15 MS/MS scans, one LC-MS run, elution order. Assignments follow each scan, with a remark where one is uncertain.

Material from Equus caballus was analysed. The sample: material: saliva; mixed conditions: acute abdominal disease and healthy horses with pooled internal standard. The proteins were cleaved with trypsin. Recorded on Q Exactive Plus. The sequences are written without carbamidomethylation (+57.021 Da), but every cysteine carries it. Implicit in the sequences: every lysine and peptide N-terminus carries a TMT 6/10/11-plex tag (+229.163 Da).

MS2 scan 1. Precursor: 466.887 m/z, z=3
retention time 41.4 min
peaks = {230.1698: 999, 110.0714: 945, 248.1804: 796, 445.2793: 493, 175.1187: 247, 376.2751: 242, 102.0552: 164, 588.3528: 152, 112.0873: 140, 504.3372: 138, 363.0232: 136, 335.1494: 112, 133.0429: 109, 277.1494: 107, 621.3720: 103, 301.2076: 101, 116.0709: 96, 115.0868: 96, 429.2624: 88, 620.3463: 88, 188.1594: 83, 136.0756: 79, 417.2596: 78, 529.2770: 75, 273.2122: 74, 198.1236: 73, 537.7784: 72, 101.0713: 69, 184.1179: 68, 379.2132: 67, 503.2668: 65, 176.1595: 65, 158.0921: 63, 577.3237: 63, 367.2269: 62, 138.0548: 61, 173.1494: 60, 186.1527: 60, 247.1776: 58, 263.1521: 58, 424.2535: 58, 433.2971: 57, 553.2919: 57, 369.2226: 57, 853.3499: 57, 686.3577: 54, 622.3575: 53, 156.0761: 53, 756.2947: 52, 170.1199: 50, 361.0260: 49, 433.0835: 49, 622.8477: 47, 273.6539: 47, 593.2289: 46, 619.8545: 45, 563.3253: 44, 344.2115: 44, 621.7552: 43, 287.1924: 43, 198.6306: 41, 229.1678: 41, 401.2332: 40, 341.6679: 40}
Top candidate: CRPYEECR
Conf.: moderate, 80%
Alternatives: none close
Fragment matches:
102.0552 → immonium E
112.0873 → immonium R-17
133.0429 → immonium C(cam)
136.0756 → immonium Y
158.0921 → y1-17
175.1187 → y1
230.1698 → intact tag
273.6539 → b2^2+
335.1494 → y2
529.2770 → b2-17
593.2289 → y4
756.2947 → y5
853.3499 → y6

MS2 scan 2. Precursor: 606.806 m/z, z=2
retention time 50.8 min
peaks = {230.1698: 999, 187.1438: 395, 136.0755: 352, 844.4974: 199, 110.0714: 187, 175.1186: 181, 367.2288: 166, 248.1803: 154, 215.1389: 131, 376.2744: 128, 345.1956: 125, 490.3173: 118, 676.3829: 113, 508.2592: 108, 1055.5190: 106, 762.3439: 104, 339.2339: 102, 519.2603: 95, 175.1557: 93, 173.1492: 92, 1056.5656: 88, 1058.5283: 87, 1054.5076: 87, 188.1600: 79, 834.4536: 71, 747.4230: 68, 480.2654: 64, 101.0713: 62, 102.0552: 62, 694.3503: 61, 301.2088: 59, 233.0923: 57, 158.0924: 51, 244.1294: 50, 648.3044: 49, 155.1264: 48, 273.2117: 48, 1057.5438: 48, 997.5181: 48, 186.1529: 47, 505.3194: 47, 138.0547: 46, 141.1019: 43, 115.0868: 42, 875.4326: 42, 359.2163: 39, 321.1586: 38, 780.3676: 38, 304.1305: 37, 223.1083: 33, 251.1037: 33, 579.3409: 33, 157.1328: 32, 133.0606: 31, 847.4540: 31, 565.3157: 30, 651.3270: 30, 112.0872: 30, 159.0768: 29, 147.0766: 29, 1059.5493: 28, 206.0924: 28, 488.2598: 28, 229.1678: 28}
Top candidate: SSDENLYR
Conf.: moderate, 75%
Alternatives: none close
Fragment matches:
102.0552 → immonium E
112.0872 → immonium R-17
136.0755 → immonium Y
158.0924 → y1-17
175.1186 → y1
230.1698 → intact tag
321.1586 → y2-17
519.2603 → b3
565.3157 → y4
648.3044 → b4
694.3503 → y5
762.3439 → b5
875.4326 → b6

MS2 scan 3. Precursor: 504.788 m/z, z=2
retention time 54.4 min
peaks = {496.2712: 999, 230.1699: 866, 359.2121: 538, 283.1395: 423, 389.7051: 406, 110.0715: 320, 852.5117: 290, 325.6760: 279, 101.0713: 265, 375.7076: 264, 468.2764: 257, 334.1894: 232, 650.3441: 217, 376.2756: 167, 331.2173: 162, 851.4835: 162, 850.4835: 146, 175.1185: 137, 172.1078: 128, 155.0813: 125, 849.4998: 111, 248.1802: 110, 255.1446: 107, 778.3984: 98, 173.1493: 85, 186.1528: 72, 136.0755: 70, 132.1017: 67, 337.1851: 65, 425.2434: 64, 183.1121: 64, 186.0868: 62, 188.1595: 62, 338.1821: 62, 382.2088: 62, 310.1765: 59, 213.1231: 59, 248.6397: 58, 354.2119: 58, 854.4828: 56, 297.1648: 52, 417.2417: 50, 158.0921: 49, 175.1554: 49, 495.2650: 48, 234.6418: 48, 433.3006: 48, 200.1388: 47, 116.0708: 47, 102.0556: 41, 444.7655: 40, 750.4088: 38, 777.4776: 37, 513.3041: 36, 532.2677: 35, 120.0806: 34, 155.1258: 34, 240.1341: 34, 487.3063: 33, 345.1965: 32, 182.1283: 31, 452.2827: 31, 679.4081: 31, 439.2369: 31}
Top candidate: EHPGQVL
Conf.: moderate, 80%
Alternatives: none close
Fragment matches:
101.0713 → immonium Q
102.0556 → immonium E
110.0715 → immonium H
132.1017 → y1
230.1699 → intact tag
283.1395 → int. PGQ
325.6760 → b4^2+
331.2173 → a1
359.2121 → b1
382.2088 → int. PGQV
389.7051 → b5^2+
439.2369 → b6^2+
468.2764 → a2
496.2712 → b2
513.3041 → y5
650.3441 → b4
750.4088 → a5
778.3984 → b5

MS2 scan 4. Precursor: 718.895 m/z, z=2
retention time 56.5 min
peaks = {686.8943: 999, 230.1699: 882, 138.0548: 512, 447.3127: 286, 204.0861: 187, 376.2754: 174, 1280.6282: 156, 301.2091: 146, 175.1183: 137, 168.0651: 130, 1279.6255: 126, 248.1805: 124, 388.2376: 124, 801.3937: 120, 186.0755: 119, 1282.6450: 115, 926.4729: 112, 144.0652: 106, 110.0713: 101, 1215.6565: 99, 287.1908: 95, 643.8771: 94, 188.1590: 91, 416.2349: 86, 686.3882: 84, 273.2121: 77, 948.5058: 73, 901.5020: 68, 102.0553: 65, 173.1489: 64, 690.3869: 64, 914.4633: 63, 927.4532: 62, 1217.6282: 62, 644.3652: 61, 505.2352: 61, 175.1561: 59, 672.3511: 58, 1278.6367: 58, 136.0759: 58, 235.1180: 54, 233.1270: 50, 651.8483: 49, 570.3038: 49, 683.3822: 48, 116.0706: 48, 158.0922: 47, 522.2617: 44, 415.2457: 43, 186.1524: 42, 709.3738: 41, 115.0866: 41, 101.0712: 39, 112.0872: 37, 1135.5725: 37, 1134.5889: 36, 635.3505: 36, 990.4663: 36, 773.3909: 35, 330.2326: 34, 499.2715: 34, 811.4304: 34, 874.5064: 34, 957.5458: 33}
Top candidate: GEM[Oxidation]ALQDAK
Conf.: moderate, 75%
Alternatives: none close
Fragment matches:
101.0712 → immonium Q
102.0553 → immonium E
230.1699 → intact tag
287.1908 → b1
376.2754 → y1
388.2376 → a2
416.2349 → b2
447.3127 → y2
499.2715 → b3-64
570.3038 → b4-64
686.8943 → precursor-64^2+
690.3869 → y4
874.5064 → y6
926.4729 → b7-64
990.4663 → b7

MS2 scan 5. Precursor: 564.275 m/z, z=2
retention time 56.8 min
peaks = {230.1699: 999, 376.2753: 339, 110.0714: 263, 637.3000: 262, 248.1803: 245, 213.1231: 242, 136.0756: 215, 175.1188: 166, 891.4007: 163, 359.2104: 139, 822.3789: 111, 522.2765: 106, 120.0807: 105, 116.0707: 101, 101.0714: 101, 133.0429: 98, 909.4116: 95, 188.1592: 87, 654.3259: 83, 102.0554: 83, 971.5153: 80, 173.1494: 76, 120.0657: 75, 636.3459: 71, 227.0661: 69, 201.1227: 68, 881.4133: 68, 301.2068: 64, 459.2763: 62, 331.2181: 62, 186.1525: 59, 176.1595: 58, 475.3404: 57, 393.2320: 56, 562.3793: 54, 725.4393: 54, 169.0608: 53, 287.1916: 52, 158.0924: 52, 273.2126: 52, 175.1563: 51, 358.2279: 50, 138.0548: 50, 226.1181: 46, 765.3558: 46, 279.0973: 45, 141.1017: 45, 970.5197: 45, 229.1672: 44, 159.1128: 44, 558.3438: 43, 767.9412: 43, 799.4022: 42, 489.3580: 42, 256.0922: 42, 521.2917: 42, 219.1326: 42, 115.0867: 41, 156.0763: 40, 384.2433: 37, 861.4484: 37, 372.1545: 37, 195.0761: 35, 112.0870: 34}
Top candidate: EYDQGSVT
Conf.: very strong, 99%
Alternatives: none close
PTMs: only the fixed ones
Bonds covered: 7 of 7
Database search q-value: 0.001
Termini: one end was not made by the enzyme
Fragment matches:
101.0714 → immonium Q
102.0554 → y1-18
120.0657 → y1
136.0756 → immonium Y
201.1227 → y2-18
219.1326 → y2
230.1699 → intact tag
331.2181 → a1
359.2104 → b1
522.2765 → b2
637.3000 → b3
765.3558 → b4
822.3789 → b5
881.4133 → a6
891.4007 → b6-18
909.4116 → b6

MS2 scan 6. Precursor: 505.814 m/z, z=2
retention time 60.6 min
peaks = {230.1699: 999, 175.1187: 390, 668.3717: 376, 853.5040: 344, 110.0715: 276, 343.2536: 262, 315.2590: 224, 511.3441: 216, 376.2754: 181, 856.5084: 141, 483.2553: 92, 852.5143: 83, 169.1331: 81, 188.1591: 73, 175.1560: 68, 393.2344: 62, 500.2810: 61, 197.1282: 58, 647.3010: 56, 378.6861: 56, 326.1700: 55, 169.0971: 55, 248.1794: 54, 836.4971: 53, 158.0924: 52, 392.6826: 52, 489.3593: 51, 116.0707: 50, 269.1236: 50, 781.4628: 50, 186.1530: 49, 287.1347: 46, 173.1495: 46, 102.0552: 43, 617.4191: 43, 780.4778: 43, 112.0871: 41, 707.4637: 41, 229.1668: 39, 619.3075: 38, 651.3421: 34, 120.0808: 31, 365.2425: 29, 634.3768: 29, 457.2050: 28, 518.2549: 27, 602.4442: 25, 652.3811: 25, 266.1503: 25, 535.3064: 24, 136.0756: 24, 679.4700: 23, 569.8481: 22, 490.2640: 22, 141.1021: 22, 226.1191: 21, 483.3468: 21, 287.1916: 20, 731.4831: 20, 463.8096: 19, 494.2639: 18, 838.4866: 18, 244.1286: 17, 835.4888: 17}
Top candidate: LPAPVER
Conf.: strong, 85%
Alternatives: none close
PTMs: only the fixed ones
Bonds covered: 4 of 6
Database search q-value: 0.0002
Termini: one end was not made by the enzyme
Fragment matches:
102.0552 → immonium E
112.0871 → immonium R-17
158.0924 → y1-17
175.1187 → y1
230.1699 → intact tag
266.1503 → int. PAP
287.1347 → y2-17
315.2590 → a1
326.1700 → int. PVE
343.2536 → b1
483.2553 → y4-17
483.3468 → a3
494.2639 → int. PAPVE
500.2810 → y4
511.3441 → b3
651.3421 → y6-17
668.3717 → y6
679.4700 → a5
707.4637 → b5

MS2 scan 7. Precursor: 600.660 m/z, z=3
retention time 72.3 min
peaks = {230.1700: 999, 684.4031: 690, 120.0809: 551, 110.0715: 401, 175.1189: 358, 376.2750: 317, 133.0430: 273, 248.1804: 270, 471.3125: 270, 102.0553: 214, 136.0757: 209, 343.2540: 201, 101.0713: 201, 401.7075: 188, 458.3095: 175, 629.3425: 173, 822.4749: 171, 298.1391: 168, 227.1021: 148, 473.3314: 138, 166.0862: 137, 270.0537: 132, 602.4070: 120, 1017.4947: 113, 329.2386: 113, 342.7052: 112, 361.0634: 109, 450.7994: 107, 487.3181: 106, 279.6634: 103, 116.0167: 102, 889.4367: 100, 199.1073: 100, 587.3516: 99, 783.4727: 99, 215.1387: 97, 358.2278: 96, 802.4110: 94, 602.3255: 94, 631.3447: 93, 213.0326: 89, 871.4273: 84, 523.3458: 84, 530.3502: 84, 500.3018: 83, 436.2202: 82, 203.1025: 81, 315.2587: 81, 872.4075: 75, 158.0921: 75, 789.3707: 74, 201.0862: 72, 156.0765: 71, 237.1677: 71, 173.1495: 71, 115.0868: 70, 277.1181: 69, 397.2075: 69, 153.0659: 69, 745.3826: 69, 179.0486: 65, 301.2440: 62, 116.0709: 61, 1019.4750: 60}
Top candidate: VGDTEASAVARAQHR as its M+3 isotope
Conf.: moderate, 70%
Alternatives: none close
Fragment matches:
101.0713 → immonium Q
102.0553 → immonium E
110.0715 → immonium H
158.0921 → y1-17
175.1189 → y1
230.1700 → intact tag
301.2440 → a1
329.2386 → b1
602.3255 → b4
802.4110 → b6
871.4273 → b7-18
889.4367 → b7

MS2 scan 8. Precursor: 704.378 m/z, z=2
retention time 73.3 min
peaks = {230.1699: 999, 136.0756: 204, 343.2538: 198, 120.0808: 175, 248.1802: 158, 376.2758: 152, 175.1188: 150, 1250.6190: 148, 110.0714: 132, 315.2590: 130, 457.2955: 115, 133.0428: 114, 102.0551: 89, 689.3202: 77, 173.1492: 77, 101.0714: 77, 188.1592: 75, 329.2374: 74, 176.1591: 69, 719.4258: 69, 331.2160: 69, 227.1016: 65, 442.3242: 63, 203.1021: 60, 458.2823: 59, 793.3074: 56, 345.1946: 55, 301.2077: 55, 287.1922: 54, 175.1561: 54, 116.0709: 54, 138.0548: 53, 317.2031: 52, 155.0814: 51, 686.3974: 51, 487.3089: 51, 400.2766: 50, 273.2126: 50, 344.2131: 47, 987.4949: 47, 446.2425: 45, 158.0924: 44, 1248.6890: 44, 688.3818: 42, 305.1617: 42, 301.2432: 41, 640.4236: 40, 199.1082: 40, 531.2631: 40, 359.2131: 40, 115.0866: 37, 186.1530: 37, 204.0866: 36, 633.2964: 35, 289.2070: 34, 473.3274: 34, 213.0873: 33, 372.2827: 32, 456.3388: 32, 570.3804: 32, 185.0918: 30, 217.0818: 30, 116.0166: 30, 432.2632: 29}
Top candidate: SEQDLQGVFR
Conf.: moderate, 65%
Alternatives: none close
Fragment matches:
101.0714 → immonium Q
102.0551 → immonium E
120.0808 → immonium F
158.0924 → y1-17
175.1188 → y1
230.1699 → intact tag
289.2070 → a1
305.1617 → y2-17
317.2031 → b1
446.2425 → b2
689.3202 → b4
719.4258 → y6
987.4949 → b7

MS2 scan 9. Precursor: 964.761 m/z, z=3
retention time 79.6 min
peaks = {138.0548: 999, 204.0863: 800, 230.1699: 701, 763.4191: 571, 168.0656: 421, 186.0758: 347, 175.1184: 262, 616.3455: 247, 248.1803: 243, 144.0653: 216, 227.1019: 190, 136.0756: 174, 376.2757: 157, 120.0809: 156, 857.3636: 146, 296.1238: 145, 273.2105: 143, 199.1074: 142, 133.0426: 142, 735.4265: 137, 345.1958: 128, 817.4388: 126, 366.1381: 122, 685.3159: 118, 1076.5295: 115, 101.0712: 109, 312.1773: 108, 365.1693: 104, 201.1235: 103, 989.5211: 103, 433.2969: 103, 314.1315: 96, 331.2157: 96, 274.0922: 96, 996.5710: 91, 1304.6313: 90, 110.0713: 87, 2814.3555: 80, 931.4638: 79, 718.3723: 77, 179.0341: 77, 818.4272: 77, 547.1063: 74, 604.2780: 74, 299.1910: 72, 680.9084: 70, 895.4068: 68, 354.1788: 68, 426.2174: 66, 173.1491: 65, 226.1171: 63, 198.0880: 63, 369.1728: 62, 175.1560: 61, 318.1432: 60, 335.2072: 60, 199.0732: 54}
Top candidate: DLTGFPESLN[Deamidated]QNEEDDGDCVNHR as its M+1 isotope
Conf.: moderate, 70%
Alternatives: DLTGFPESLNQN[Deamidated]EEDDGDCVNHR as its M+1 isotope, very weak, 15%
Fragment matches (top candidate):
101.0712 → immonium Q
110.0713 → immonium H
120.0809 → immonium F
133.0426 → immonium C(cam)
175.1184 → y1
230.1699 → intact tag
296.1238 → int. PES-18
312.1773 → y2
314.1315 → int. PES
345.1958 → b1
426.2174 → y3
616.3455 → b4
685.3159 → y5
763.4191 → b5
857.3636 → y7
989.5211 → b7
1076.5295 → b8
1304.6313 → b10

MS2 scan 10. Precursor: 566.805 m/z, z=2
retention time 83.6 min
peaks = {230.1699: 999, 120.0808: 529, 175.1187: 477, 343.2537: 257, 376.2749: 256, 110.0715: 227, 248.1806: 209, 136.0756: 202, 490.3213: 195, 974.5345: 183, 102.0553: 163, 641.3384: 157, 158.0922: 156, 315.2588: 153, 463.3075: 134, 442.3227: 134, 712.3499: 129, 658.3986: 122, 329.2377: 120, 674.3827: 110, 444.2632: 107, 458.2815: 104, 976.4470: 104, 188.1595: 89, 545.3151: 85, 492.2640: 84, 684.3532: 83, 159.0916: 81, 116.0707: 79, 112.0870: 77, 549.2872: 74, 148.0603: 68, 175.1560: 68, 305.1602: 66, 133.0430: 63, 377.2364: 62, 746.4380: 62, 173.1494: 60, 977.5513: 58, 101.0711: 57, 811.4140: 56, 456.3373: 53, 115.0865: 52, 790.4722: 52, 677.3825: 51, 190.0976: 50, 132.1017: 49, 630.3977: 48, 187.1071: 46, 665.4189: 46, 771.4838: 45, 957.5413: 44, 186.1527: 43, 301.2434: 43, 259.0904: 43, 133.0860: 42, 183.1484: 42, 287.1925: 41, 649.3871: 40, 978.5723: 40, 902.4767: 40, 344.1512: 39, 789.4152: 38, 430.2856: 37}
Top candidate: FDGYVFR
Conf.: very strong, 99%
Alternatives: none close
PTMs: only the fixed ones
Bonds covered: 6 of 6
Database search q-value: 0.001
Termini: one end was not made by the enzyme
Fragment matches:
112.0870 → immonium R-17
120.0808 → immonium F
136.0756 → immonium Y
158.0922 → y1-17
175.1187 → y1
230.1699 → intact tag
305.1602 → y2-17
377.2364 → b1
492.2640 → b2
549.2872 → b3
641.3384 → y5
684.3532 → a4
712.3499 → b4
811.4140 → b5

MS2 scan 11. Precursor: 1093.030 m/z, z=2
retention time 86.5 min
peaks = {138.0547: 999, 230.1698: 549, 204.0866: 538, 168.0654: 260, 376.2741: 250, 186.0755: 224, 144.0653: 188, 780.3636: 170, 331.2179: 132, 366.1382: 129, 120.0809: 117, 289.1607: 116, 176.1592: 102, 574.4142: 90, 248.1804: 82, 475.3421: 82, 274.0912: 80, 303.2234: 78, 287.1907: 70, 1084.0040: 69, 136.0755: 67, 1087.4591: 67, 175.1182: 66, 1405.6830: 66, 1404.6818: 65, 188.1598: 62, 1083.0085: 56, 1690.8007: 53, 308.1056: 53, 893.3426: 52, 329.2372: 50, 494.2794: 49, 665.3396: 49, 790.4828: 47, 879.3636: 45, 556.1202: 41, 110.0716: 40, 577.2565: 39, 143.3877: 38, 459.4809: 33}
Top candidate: TYGNDCFFCSEVVK as its M+1 isotope
Conf.: very strong, 99%
Alternatives: none close
PTMs: only the fixed ones
Bonds covered: 9 of 13
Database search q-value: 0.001
Fragment matches:
120.0809 → immonium F
136.0755 → immonium Y
230.1698 → intact tag
303.2234 → a1
331.2179 → b1
376.2741 → y1
475.3421 → y2
494.2794 → b2
574.4142 → y3
665.3396 → b4
780.3636 → b5
790.4828 → y5
1084.0040 → precursor-17^2+
1087.4591 → b7
1404.6818 → y9
1405.6830 → y9 M+1
1690.8007 → y12

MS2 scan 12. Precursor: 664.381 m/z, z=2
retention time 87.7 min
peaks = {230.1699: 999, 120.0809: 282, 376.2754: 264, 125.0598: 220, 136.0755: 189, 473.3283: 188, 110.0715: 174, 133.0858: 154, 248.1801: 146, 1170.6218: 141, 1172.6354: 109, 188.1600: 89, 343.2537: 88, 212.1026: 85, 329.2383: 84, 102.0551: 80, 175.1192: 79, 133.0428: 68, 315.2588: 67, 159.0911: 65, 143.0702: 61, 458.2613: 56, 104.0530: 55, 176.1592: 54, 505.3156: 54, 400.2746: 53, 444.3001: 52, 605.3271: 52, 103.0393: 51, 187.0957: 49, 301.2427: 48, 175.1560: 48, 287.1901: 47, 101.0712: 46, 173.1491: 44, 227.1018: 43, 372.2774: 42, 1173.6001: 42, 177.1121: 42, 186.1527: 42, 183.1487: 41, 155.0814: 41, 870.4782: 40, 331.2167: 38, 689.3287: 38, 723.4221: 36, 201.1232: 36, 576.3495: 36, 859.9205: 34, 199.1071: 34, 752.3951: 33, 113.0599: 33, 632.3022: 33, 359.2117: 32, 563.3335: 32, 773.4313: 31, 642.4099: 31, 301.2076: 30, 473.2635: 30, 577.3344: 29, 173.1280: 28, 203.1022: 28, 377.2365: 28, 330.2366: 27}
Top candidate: PMFFAEK
Conf.: moderate, 75%
Alternatives: none close
Fragment matches:
102.0551 → immonium E
104.0530 → immonium M
120.0809 → immonium F
230.1699 → intact tag
376.2754 → y1
458.2613 → b2
505.3156 → y2
576.3495 → y3
577.3344 → a3
605.3271 → b3
723.4221 → y4
752.3951 → b4
870.4782 → y5

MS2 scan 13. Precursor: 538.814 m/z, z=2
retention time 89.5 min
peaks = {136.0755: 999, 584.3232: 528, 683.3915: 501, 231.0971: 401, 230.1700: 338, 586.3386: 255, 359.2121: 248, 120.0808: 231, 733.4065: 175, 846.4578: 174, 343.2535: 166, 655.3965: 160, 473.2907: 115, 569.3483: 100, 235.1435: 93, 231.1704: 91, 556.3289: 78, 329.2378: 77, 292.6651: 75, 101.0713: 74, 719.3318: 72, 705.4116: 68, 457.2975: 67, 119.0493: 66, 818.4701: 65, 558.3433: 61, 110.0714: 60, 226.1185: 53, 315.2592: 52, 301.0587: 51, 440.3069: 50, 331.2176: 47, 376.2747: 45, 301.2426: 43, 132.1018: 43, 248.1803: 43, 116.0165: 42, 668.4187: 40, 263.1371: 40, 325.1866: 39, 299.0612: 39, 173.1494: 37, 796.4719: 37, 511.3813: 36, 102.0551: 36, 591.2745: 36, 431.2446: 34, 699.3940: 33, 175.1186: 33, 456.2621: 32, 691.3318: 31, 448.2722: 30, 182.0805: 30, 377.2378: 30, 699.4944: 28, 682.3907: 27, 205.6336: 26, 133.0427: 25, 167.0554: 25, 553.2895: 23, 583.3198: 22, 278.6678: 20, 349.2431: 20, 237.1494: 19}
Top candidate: EPQVYVL
Conf.: strong, 95%
Alternatives: none close
PTMs: only the fixed ones
Bonds covered: 6 of 6
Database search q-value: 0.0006
Termini: one end was not made by the enzyme
Fragment matches:
101.0713 → immonium Q
102.0551 → immonium E
132.1018 → y1
136.0755 → immonium Y
226.1185 → int. PQ
230.1700 → intact tag
231.1704 → y2
235.1435 → int. VY-28
263.1371 → int. VY
325.1866 → int. PQV
331.2176 → a1
359.2121 → b1
456.2621 → b2
556.3289 → a3
584.3232 → b3
655.3965 → a4
683.3915 → b4
846.4578 → b5

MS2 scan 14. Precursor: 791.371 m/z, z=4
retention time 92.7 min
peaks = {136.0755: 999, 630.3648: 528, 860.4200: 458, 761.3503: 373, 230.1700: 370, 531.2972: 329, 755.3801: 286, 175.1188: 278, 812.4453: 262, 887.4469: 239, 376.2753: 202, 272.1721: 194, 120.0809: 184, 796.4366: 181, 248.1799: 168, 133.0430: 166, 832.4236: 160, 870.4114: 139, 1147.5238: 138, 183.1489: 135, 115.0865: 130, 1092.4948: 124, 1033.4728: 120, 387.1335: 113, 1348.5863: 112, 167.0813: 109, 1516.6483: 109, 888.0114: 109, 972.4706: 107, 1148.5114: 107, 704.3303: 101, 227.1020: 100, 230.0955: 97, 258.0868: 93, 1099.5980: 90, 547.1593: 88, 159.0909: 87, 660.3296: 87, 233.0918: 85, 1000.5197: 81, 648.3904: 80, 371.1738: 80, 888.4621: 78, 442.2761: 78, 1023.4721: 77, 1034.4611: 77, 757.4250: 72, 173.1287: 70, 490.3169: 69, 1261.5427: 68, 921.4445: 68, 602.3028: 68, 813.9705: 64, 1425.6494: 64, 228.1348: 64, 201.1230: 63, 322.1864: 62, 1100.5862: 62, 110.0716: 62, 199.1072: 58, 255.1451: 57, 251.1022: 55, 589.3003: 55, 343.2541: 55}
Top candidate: SVDVPCIVPECCPASCECPLCGLPR as its M+1 isotope
Conf.: strong, 90%
Alternatives: none close
PTMs: only the fixed ones
Bonds covered: 14 of 24
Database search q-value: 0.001
Fragment matches:
133.0430 → immonium C(cam)
175.1188 → y1
230.1700 → intact tag
255.1451 → y2-17
272.1721 → y2
371.1738 → int. PCI
387.1335 → int. PEC
442.2761 → y4
531.2972 → b3
547.1593 → int. PECC
602.3028 → y5
630.3648 → b4
812.4453 → y7
887.4469 → b6
972.4706 → y8
1000.5197 → b7
1099.5980 → b8
1261.5427 → y10
1348.5863 → y11
1516.6483 → y13

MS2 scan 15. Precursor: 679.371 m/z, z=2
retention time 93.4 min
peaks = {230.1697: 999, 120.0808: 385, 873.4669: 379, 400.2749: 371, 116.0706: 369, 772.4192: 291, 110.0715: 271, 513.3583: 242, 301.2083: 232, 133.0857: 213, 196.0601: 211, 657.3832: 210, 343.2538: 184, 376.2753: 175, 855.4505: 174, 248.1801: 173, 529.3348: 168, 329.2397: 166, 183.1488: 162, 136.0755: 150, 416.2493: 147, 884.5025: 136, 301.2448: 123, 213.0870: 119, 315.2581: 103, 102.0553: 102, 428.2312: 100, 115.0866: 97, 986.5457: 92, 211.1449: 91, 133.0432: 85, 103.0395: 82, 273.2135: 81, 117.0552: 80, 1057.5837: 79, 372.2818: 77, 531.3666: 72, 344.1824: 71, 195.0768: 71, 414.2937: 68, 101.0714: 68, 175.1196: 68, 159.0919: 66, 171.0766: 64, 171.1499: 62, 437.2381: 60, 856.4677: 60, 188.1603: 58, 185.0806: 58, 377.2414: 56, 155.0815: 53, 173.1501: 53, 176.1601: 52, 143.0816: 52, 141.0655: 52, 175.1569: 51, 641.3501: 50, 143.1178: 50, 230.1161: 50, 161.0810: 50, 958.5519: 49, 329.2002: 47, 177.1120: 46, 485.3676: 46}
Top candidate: WIQDTIAANP
Conf.: very strong, 99%
Alternatives: none close
PTMs: only the fixed ones
Bonds covered: 9 of 9
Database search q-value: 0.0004
Termini: one end was not made by the enzyme
Fragment matches:
101.0714 → immonium Q
116.0706 → y1
159.0919 → immonium W
213.0870 → y2-17
230.1161 → y2
230.1697 → intact tag
416.2493 → b1
529.3348 → b2
657.3832 → b3
772.4192 → b4
855.4505 → b5-18
873.4669 → b5
958.5519 → a6
986.5457 → b6
1057.5837 → b7